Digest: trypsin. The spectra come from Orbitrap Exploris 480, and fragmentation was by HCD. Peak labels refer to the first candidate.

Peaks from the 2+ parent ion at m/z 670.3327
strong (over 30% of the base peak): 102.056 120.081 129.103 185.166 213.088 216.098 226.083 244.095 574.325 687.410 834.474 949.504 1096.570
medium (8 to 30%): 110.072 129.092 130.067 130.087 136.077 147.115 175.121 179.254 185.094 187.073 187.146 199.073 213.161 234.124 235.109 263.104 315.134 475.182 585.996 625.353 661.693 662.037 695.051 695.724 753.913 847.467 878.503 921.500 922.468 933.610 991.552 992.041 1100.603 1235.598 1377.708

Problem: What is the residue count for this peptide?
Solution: Number of residues: 11.

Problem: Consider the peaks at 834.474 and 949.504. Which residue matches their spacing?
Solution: The gap amounts to 115.030; the matching residue is aspartate (D) at residue mass 115.027.

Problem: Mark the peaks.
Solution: 147.115 y1; 574.325 y5; 687.410 y6; 834.474 y7; 949.504 y8; 1096.570 y9; 244.095 b2; 129.103 y1-H2O; 130.087 y1-NH3; 226.083 b2-H2O; 216.098 a2; 235.109 internal FD-CO; 263.104 internal FD; 315.134 internal NEA; 102.056 Imm-E; 120.081 Imm-F

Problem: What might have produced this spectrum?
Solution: NEFDFLNEALK - 99%

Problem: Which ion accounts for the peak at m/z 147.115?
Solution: The ion at m/z 147.115 is y1, corresponding to the last residue (K), charge 1+.

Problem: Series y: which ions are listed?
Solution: y1, y5, y6, y7, y8 and y9.